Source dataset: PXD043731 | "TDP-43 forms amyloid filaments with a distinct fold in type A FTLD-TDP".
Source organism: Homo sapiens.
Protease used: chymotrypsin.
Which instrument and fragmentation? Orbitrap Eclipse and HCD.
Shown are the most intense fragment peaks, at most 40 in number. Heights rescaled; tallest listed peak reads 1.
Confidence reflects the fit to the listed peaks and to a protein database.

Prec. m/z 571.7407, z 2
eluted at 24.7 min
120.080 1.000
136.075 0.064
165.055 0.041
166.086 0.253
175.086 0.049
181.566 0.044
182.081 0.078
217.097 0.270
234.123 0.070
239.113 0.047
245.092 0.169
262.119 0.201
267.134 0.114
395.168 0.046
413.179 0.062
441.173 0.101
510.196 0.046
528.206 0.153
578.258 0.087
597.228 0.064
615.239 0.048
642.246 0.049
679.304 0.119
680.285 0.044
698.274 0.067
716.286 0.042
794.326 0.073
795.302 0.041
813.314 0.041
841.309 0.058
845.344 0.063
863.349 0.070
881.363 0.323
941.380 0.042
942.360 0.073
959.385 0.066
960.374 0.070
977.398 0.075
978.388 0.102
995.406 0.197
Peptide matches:
* FNSDTHSSTF (99%)
Molecular formula: C49H67N13O19
Precursor error: -0.7 ppm
Matched intensity: 69%
Bond coverage: 7 of 9
Source protein: Glyceraldehyde-3-phosphate dehydrogenase (GAPDH, P04406)
Precursor neutral mass: 1141.467 Da
Peptide ends: one end was not made by the enzyme
Assigned peaks: {"imm(F)": 120.080, "y1": 166.086, "a2": 234.123, "internal TH": 239.113, "b2-NH3": 245.092, "b2": 262.119, "y2": 267.134, "internal THSS": 413.179, "internal SDTH": 441.173, "y5": 578.258, "y6": 679.304, "y7": 794.326, "y8-H2O": 863.349, "y8": 881.363, "b9-H2O": 959.385, "b9-NH3": 960.374, "b9": 977.398, "y9-NH3": 978.388, "y9": 995.406}